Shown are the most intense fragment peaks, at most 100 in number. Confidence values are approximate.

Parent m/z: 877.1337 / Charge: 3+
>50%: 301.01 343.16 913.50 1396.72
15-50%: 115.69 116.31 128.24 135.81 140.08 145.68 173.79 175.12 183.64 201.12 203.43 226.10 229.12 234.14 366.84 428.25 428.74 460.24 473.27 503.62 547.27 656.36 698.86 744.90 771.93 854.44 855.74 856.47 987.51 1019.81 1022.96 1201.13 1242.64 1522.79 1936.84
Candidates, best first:
1. VENLK(lac)VNAGHVPGTDLGPVISPESK (40%)
Annotated peaks:
201.12 a2
229.12 b2
234.14 y2
343.16 b3
428.25 int. NLK(lac)
428.74 y8(2+)
460.24 y4
547.27 y5
656.36 b5
698.86 y14(2+)
744.90 b14(2+)
856.47 y8
913.50 y9
987.51 y20(2+)
1201.13 y23(2+)
1242.64 y12
1396.72 y14

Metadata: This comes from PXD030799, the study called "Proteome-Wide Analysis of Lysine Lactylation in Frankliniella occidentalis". Material from Frankliniella sp. BIOUG14947-G11 was analysed. Conditions of this sample: material: whole insect; extract: anti-lactyllysine immunoaffinity enrichment. Protease used: trypsin. Fragmentation by HCD; spectra measured on Q Exactive HF.